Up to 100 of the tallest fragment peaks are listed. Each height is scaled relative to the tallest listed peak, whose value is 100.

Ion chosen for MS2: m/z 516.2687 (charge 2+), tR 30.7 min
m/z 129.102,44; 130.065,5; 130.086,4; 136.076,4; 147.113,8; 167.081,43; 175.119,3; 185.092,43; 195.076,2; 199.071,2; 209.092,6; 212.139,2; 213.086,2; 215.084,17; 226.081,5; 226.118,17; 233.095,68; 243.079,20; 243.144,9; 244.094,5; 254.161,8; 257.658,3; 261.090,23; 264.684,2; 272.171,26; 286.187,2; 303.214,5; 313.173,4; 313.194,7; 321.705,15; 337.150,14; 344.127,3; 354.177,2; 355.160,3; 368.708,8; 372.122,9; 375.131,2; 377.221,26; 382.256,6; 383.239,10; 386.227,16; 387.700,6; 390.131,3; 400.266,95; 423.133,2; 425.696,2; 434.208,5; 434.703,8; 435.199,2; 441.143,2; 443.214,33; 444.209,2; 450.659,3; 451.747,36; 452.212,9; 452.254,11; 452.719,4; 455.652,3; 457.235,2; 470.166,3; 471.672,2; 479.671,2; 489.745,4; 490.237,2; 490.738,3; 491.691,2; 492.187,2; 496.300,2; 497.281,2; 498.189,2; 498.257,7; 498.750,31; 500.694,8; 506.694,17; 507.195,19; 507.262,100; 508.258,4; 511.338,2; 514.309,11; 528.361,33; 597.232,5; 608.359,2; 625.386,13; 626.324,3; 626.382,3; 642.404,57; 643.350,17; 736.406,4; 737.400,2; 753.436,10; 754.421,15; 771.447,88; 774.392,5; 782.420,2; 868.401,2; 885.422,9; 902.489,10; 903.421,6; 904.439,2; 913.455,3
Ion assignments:
  129.102 y1-H2O
  130.086 y1-NH3
  147.113 y1
  226.081 internal EN-H2O
  233.095 a2
  243.079 b2-H2O
  243.144 internal NK
  244.094 internal EN
  254.161 internal PR
  261.090 b2
  264.684 y4²⁺
  286.187 y2-NH3
  303.214 y2
  313.194 y5-NH3²⁺
  321.705 y5²⁺
  372.122 b3-H2O
  375.131 internal MEN
  377.221 y6-H2O²⁺
  382.256 y3-H2O
  383.239 y3-NH3
  386.227 y6²⁺
  390.131 b3
  400.266 y3
  434.208 b7-H2O²⁺
  434.703 b7-NH3²⁺
  443.214 b7²⁺
  451.747 y7²⁺
  496.300 internal NKPR
  507.262 prec-H2O²⁺
  511.338 y4-NH3
  528.361 y4
  642.404 y5
  753.436 y6-H2O
  754.421 y6-NH3
  771.447 y6
  868.401 b7-NH3
  885.422 b7
  902.489 y7
ID: EMENKPRK
Match probability: 0.99
Close rivals: none found
Calculated monoisotopic mass: 1030.5230 Da
Error: -0.1 ppm
Share of listed intensity explained: 64%
Cleavages seen: 7 of 7
Specificity: one end was not made by the enzyme
Order not fixed by the main ion series: none

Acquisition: The proteins underwent trypsin digestion. Recorded with HCD fragmentation (instrument: Orbitrap Exploris 480).